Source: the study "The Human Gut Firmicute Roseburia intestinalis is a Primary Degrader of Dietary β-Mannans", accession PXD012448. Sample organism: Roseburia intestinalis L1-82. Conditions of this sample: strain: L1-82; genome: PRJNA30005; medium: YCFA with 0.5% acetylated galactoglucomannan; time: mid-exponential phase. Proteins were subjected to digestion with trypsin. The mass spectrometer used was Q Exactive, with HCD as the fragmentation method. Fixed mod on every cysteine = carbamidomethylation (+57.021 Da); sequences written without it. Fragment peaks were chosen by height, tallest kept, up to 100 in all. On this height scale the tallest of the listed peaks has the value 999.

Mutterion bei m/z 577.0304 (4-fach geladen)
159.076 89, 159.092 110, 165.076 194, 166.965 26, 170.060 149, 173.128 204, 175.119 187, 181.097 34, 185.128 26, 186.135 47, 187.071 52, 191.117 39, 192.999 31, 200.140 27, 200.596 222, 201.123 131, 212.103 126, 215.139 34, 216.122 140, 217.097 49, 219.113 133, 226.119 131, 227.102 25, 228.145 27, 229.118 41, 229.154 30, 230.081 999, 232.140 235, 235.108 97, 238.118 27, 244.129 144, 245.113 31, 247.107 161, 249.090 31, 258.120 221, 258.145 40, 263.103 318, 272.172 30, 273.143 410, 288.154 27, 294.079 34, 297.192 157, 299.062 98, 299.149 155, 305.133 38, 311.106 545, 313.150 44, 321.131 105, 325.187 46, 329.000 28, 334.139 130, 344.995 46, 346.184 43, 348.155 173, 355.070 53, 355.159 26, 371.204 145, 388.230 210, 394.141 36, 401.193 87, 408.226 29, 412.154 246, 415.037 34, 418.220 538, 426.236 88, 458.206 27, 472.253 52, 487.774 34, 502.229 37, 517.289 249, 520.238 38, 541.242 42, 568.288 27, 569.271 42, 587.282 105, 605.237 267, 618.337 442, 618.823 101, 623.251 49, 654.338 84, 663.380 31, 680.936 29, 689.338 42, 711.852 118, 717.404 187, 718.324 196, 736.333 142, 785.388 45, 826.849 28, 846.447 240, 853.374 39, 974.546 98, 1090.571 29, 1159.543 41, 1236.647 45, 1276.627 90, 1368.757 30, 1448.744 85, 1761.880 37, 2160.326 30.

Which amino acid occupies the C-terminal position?
Arginine (R)

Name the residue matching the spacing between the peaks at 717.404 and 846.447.
A difference of 129.043 is observed; it matches glutamate (E), residue mass 129.043.

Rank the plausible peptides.
YM(ox)TPGGIFDAFDKEVTVWGR - high

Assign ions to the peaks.
y1 (175.119); y2 (232.140); y3 (418.220); y4 (517.289); y5 (618.337); y6 (717.404); y7 (846.447); y8 (974.546); y8(2+) (487.774); y10 (1236.647); y10(2+) (618.823); y11(2+) (654.338); y12(2+) (711.852); y13(2+) (785.388); b2 (311.106); b3 (412.154); b6 (623.251); b7 (736.333); y3-NH3 (401.193); b2-CH4SO (247.107); b3-CH4SO (348.155); b3-H2O (394.141); b5-CH4SO (502.229); b6-H2O (605.237); b7-H2O (718.324); internal PGG (212.103); internal TPGG (313.150); internal PGGI (325.187); internal FDA (334.139); internal PGGIF (472.253); internal FDKE (520.238); internal PGGIFD (587.282); imm W (159.092)